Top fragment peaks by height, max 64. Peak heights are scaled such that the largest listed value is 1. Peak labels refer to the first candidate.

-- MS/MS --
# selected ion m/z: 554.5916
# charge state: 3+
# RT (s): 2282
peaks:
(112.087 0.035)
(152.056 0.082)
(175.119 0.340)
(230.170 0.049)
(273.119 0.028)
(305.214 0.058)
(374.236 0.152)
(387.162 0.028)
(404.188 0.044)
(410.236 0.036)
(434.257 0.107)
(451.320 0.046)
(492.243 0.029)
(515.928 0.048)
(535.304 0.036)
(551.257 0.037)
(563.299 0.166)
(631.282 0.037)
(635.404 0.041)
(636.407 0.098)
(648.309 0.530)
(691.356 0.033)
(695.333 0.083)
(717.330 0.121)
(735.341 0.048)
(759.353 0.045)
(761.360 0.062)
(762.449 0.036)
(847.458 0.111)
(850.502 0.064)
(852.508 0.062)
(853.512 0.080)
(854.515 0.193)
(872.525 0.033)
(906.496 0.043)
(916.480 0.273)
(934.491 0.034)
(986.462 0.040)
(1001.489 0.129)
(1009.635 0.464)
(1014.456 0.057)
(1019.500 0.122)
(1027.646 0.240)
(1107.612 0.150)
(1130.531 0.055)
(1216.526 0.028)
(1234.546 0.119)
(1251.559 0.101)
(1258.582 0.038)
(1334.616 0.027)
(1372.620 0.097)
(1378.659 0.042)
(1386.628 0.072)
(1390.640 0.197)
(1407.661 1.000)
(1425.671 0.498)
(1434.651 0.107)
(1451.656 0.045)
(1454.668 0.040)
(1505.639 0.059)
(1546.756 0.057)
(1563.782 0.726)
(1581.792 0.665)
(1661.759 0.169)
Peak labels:
175.119,y1 +R
404.188,y3 +ND
551.257,y4 +F
648.309,y5 +P
434.257,b1 +(tmtpro)-E
563.299,b2 +E
691.356,b3 +Q
847.458,b4 +R
1014.456,b5 +S(ph)
1258.582,b7 +PF
1372.620,b8 +N
273.119,y2-NH3
387.162,y3-NH3
631.282,y5-NH3
717.330,y6-H3PO4
1001.489,y8-H3PO4
1130.531,y9-H3PO4
916.480,b5-H3PO4
695.333,b9-H3PO4 2+
535.304,a2
986.462,a5
1661.759,parent
112.087,immonium R-NH3
305.214,intact tag
Ranking:
1. (tmtpro)-EEQRS(ph)PFNDR | 99%
Precursor error: -0.1 ppm | Explained intensity: 31% | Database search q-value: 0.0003 | Protein match: Pre-mRNA cleavage complex 2 protein Pcf11 (Pcf11, G3X9Z4) | Measured neutral mass: 1660.753 Da | Residues the ladder does not order: none

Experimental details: The sample under study is from Mus musculus. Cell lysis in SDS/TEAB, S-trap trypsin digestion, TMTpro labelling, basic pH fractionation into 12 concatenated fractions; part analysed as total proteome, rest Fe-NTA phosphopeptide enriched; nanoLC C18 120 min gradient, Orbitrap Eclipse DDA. The peptides result from digestion with trypsin.